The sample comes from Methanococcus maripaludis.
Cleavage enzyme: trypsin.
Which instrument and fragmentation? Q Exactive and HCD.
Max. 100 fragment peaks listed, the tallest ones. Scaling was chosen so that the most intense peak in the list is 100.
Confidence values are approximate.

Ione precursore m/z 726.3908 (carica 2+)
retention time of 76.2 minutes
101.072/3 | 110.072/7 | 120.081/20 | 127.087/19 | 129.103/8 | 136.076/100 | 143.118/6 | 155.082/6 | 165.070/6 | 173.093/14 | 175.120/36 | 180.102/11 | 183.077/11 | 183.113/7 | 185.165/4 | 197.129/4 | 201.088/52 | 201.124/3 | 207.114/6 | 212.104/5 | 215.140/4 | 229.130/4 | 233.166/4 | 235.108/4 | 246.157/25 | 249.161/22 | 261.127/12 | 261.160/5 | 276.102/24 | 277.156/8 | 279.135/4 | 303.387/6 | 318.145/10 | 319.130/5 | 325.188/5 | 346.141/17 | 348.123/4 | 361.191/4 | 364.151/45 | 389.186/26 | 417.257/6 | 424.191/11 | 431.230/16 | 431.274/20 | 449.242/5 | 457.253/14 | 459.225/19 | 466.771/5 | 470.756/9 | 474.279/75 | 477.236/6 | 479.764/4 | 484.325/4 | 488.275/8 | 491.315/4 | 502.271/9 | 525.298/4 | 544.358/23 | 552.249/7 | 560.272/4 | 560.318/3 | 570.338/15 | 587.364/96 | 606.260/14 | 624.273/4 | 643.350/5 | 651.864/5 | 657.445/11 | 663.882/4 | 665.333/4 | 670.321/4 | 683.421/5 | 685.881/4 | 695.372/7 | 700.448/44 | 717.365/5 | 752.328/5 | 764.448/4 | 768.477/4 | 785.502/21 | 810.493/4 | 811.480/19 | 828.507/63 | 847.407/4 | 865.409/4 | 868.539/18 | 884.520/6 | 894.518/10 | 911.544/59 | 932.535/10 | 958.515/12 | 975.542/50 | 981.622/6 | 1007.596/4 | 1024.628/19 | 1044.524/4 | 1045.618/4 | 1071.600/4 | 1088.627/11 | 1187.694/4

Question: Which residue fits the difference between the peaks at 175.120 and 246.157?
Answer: The gap amounts to 71.037; the matching residue is alanine (A) at residue mass 71.037.

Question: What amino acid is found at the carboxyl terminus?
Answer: Arginine, R.

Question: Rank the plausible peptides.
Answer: EAYIM[Oxidation]QILGK[Carbamyl]AR [probable]

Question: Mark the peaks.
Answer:
- y1, 175.120
- y2, 246.157
- y3, 417.257
- y4, 474.279
- y5, 587.364
- y6, 700.448
- y7, 828.507
- y8, 975.542
- y8++, 488.275
- y9, 1088.627
- b2, 201.088
- b3, 364.151
- b4, 477.236
- b5, 624.273
- b6, 752.328
- b7, 865.409
- y2-NH3, 229.130
- y4-NH3, 457.253
- y5-NH3, 570.338
- y6-NH3, 683.421
- y7-NH3, 811.480
- y8-CH4SO, 911.544
- y8-NH3, 958.515
- y8-NH3++, 479.764
- y9-CH4SO, 1024.628
- y9-NH3, 1071.600
- y10-CH4SO, 1187.694
- b2-H2O, 183.077
- b3-H2O, 346.141
- b4-H2O, 459.225
- b5-CH4SO, 560.272
- b5-H2O, 606.260
- b7-H2O, 847.407
- a2, 173.093
- a4, 449.242
- int(AY-CO), 207.114
- int(AY), 235.108
- int(YI-CO), 249.161
- int(IM[Oxidation]), 261.127
- int(M[Oxidation]Q), 276.102
- int(YI), 277.156
- int(IM[Oxidation]Q), 389.186
- int(YIM[Oxidation]), 424.191
- int(IM[Oxidation]QI), 502.271
- int(YIM[Oxidation]Q), 552.249
- Q immonium, 101.072
- Y immonium, 136.076

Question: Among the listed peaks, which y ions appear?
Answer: y1, y2, y3, y4, y5, y6, y7, y8 and y9.